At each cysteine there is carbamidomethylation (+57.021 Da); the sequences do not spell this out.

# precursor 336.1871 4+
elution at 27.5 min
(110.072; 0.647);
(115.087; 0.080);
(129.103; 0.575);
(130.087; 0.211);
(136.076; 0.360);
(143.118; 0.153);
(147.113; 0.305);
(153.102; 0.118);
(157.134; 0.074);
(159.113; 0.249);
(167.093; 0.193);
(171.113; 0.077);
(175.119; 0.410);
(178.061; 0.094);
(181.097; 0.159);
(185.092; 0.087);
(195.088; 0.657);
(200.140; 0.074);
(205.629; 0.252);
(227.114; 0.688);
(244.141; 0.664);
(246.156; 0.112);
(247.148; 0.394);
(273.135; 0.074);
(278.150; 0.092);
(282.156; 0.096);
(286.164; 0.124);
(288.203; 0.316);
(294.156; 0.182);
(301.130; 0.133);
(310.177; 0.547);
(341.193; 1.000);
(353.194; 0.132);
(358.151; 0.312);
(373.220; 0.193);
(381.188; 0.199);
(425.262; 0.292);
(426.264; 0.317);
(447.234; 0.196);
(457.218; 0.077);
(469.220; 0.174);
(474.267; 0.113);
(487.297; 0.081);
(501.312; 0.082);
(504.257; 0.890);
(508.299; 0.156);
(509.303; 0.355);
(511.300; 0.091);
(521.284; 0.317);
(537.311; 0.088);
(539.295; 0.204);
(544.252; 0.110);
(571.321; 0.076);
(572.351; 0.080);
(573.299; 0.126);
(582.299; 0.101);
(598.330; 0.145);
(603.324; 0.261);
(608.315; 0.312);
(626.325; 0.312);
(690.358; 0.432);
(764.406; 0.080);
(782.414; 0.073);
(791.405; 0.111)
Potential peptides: {"ISRPPTSVGHYK": 0.99}
Mods: none
Formula: C60H96N18O17
Share of listed intensity explained: 40%
Backbone bonds with an ion: 7 of 11
Taxon: Homo sapiens
Observed mass: 1340.719 Da
Residues the ladder does not order: I1-P5
Peaks accounted for:
(110.072; 0.647) "Imm-H";
(115.087; 0.080) "?";
(129.103; 0.575) "y1-H2O";
(130.087; 0.211) "y1-NH3";
(136.076; 0.360) "Imm-Y";
(143.118; 0.153) "?";
(147.113; 0.305) "y1";
(153.102; 0.118) "?";
(157.134; 0.074) "?";
(159.113; 0.249) "?";
(167.093; 0.193) "?";
(171.113; 0.077) "?";
(175.119; 0.410) "?";
(178.061; 0.094) "?";
(181.097; 0.159) "?";
(185.092; 0.087) "?";
(195.088; 0.657) "?";
(200.140; 0.074) "?";
(205.629; 0.252) "?";
(227.114; 0.688) "?";
(244.141; 0.664) "?";
(246.156; 0.112) "?";
(247.148; 0.394) "?";
(273.135; 0.074) "?";
(278.150; 0.092) "?";
(282.156; 0.096) "?";
(286.164; 0.124) "?";
(288.203; 0.316) "?";
(294.156; 0.182) "int(VGH)";
(301.130; 0.133) "?";
(310.177; 0.547) "y2";
(341.193; 1.000) "int(SRP)";
(353.194; 0.132) "?";
(358.151; 0.312) "int(GHY)";
(373.220; 0.193) "?";
(381.188; 0.199) "int(SVGH)";
(425.262; 0.292) "?";
(426.264; 0.317) "?";
(447.234; 0.196) "y3";
(457.218; 0.077) "int(VGHY)";
(469.220; 0.174) "?";
(474.267; 0.113) "?";
(487.297; 0.081) "?";
(501.312; 0.082) "?";
(504.257; 0.890) "y4";
(508.299; 0.156) "?";
(509.303; 0.355) "?";
(511.300; 0.091) "?";
(521.284; 0.317) "?";
(537.311; 0.088) "?";
(539.295; 0.204) "?";
(544.252; 0.110) "?";
(571.321; 0.076) "?";
(572.351; 0.080) "?";
(573.299; 0.126) "?";
(582.299; 0.101) "?";
(598.330; 0.145) "?";
(603.324; 0.261) "y5";
(608.315; 0.312) "?";
(626.325; 0.312) "?";
(690.358; 0.432) "y6";
(764.406; 0.080) "?";
(782.414; 0.073) "?";
(791.405; 0.111) "y7"

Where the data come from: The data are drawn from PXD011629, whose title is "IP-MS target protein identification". Sample details: material: SDS-PAGE gel band of immunoprecipitate; treatment: immunoprecipitation with monoclonal antibody; extract: antibody pull-down, in-gel digest. The sample was digested using trypsin. Fragmentation by HCD.